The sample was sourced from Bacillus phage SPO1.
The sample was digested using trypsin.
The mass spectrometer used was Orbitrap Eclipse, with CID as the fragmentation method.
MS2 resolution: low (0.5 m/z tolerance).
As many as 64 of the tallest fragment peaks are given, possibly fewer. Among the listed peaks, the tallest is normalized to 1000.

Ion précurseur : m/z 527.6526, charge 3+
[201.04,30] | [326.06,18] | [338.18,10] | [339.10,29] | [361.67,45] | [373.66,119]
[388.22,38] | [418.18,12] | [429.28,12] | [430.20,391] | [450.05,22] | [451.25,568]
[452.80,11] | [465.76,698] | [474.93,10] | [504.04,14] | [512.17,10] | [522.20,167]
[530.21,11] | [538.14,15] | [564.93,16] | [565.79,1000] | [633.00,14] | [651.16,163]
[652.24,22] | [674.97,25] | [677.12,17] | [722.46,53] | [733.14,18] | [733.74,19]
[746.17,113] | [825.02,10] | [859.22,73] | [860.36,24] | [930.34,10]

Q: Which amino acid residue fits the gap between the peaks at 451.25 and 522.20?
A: The gap comes to 70.95. The residue that fits is alanine (A), residue mass 71.04.

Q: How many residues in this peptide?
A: Number of residues: 10.

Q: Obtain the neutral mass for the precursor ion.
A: 1579.936 Da; that is (m/z − 1.00728) times 3.

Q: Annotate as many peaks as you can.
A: 451.25 y_1 +K[+304.2071], 522.20 y_2 +A, 651.16 y_3 +E, 722.46 y_4 +A, 361.67 y_4^2+, 674.97 b_4, 746.17 b_5 +A, 373.66 b_5^2+, 859.22 b_6 +L, 430.20 b_6^2+, 465.76 b_7^2+ +A, 565.79 b_9^2+ +EA, 652.24 y_3 13C, 860.36 b_6 13C

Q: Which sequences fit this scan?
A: [+304.2071]-AVAEALAEAK[+304.2071] 99%

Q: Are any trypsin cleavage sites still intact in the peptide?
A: There are none.

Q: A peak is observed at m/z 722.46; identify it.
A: The peak at m/z 722.46 is the ion y_4, which here means the last 4 residues (AEAK), charge 1+.

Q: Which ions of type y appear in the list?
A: y1, y2, y3 and y4.